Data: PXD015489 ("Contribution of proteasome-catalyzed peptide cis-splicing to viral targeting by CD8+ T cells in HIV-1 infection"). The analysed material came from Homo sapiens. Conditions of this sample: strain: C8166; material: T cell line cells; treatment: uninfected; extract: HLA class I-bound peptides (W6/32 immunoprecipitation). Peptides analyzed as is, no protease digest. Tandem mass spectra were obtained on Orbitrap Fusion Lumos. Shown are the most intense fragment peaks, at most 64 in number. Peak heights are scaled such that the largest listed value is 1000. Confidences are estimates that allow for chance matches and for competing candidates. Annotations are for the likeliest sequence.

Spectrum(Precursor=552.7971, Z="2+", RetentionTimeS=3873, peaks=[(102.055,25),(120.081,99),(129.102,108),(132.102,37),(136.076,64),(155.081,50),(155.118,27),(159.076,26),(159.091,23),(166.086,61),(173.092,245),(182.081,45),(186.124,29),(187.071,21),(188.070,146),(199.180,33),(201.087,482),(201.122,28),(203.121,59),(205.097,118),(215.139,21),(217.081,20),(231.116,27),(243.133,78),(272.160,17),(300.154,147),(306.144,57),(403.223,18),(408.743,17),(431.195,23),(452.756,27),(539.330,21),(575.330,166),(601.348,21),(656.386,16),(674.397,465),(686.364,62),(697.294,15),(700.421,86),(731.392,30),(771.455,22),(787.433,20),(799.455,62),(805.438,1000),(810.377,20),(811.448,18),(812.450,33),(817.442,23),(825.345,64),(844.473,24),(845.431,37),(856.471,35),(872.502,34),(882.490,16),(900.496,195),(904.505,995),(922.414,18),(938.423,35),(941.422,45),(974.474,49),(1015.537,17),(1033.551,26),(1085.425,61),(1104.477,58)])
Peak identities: 205.10 [y1], 306.14 [y2], 575.33 [y4], 674.40 [y5], 805.44 [y6], 403.22 [y6^2], 904.51 [y7], 452.76 [y7^2], 1033.55 [y8], 201.09 [b2], 300.15 [b3], 431.20 [b4], 686.36 [b6], 799.46 [b7], 900.50 [b8], 656.39 [y5-H2O], 787.43 [y6-H2O], 1015.54 [y8-H2O], 882.49 [b8-H2O], 173.09 [a2], 272.16 [a3], 771.46 [a7], 872.50 [a8], 203.12 [int VM-CO], 215.14 [int LT], 231.12 [int VM], 102.06 [Imm-E], 159.09 [Imm-W]
Matches: {"AEVMVRLTW": "99%"}
Elemental formula: C50H81N13O13S | Monoisotopic mass: 1103.5798 Da | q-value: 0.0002 | Taxon: Homo sapiens | Stretches of unproven order: none